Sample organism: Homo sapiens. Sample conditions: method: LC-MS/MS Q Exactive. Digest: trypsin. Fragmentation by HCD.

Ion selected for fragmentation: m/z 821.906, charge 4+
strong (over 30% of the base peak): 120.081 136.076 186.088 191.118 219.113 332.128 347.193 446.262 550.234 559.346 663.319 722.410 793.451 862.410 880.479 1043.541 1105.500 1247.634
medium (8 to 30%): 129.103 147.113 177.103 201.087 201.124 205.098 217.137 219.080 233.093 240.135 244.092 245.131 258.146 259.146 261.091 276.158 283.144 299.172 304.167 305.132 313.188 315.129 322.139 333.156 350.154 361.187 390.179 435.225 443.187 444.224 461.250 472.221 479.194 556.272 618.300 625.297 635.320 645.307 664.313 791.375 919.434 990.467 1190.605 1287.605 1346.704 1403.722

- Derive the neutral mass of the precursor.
  Take the m/z, subtract 1.00728, multiply what remains by 4, and you get 3283.595 Da.

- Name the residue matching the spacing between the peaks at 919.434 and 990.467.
  Observed 71.033, residue mass 71.037, matched to alanine (A).

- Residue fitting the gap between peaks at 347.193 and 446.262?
  A residue mass of 99.068, that of valine (V), matches the observed gap of 99.069.

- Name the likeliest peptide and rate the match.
  1. AFMEALQAGADISMIGQFGVGFYSAYLVAEK | 99%

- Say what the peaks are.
  147.113 = y1, 276.158 = y2, 347.193 = y3, 446.262 = y4, 559.346 = y5, 722.410 = y6, 793.451 = y7, 880.479 = y8, 1043.541 = y9, 1190.605 = y10, 1247.634 = y11, 1346.704 = y12, 1403.722 = y13, 219.113 = b2, 350.154 = b3, 479.194 = b4, 550.234 = b5, 663.319 = b6, 791.375 = b7, 862.410 = b8, 919.434 = b9, 990.467 = b10, 1105.500 = b11, 129.103 = y1-H2O, 258.146 = y2-H2O, 645.307 = b6-H2O, 1287.605 = b13-H2O, 191.118 = a2, 635.320 = a6, 177.103 = internal-FG-CO, 186.088 = internal-GQ, 201.087 = internal-EA, 201.124 = internal-IS, 205.098 = internal-FG, 217.137 = internal-MI-CO, 219.080 = internal-SM, 244.092 = internal-GAD, 245.131 = internal-MI, 261.091 = internal-ME, 299.172 = internal-IGQ, 304.167 = internal-FGV, 313.188 = internal-ALQ, 315.129 = internal-AGAD, 322.139 = internal-YSA, 332.128 = internal-MEA, 333.156 = internal-GQF, 361.187 = internal-FGVG, 390.179 = internal-GQFG, 435.225 = internal-SAYL, 120.081 = F immonium, 136.076 = Y immonium

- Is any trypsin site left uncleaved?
  The peptide contains none.